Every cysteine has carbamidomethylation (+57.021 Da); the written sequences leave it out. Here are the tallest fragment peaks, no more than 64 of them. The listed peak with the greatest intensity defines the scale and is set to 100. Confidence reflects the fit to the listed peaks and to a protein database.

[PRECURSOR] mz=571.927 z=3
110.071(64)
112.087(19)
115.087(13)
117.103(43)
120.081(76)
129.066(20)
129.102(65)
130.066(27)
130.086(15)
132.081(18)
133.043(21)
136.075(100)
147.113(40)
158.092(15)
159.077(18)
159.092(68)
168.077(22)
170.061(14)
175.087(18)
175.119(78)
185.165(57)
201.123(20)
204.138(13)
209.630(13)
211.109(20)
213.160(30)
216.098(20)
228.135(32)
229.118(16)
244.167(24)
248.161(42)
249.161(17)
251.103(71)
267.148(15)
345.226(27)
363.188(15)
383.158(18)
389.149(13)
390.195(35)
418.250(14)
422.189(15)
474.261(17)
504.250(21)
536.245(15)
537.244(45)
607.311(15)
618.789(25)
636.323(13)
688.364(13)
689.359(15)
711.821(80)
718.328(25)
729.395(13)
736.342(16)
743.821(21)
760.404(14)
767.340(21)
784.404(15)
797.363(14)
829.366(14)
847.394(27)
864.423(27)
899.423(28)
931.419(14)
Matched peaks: 175.12 = y1, 418.25 = y3, 209.63 = y3^2+, 267.15 = y4^2+, 422.19 = y6^2+, 536.25 = y8^2+, 743.82 = y11^2+, 228.14 = b2, 158.09 = y1-NH3, 390.20 = y6-CH4SO^2+, 504.25 = y8-CH4SO^2+, 711.82 = y11-CH4SO^2+, 211.11 = b2-NH3, 112.09 = immonium R-NH3, 136.08 = immonium Y, 159.09 = immonium W
Likeliest peptide: VQWNDLDYM(ox)DSRR
Confidence: secure
Mods: oxidation on M9
Formula: C72H108N22O25S
Theoretical neutral mass: 1712.7577 Da
Intensity explained: 31%
Cleavages seen: 6 of 12
Protein match: Lysosomal alpha-glucosidase (GAA, P10253)
Taxon: Homo sapiens
Measured neutral mass: 1712.759 Da
Residues whose order the peaks leave open: V1-Q2, W3-D5, L6-D7, Y8-M9, S11-R12

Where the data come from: The sample was obtained from Homo sapiens. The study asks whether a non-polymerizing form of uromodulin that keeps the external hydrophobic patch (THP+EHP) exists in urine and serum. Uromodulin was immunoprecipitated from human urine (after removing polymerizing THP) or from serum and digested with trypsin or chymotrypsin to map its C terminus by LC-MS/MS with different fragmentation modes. The sample: material: urine; method: Orbitrap Exploris 480, FAIMS 3 compensation voltages, 180 min gradient. Proteins were cut into peptides with trypsin. The fragments were produced by HCD.